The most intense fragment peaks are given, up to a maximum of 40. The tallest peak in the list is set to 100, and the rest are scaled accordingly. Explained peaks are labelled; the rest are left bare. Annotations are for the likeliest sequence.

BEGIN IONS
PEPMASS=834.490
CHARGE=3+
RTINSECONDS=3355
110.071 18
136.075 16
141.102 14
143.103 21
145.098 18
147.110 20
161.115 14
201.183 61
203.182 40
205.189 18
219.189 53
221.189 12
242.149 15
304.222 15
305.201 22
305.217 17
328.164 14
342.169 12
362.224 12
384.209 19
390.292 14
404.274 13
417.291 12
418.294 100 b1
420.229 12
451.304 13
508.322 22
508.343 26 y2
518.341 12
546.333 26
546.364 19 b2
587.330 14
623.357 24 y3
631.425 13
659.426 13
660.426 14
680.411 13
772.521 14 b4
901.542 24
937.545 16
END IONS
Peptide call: [iTRAQ8plex]-LQLLEPFDK[iTRAQ8plex]WDGK[iTRAQ8plex], 0.90
PTMs: an iTRAQ 8-plex tag on the N-terminus, an iTRAQ 8-plex tag on K9 and an iTRAQ 8-plex tag on K13; Formula: C96[13C]21H185N26[15N]3O30; Explained intensity: 22%; Stretches of unproven order: E5-W10, G12-K13

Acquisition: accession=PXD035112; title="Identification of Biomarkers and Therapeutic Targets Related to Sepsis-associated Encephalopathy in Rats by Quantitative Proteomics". Material from Rattus norvegicus was analysed. The sample: strain: Sprague-Dawley; material: whole brain tissue; time: 24 h after surgery; mixed groups: cecal ligation and puncture sepsis and sham surgery. Protein cleavage by trypsin. Tandem mass spectra were obtained on TripleTOF 5600.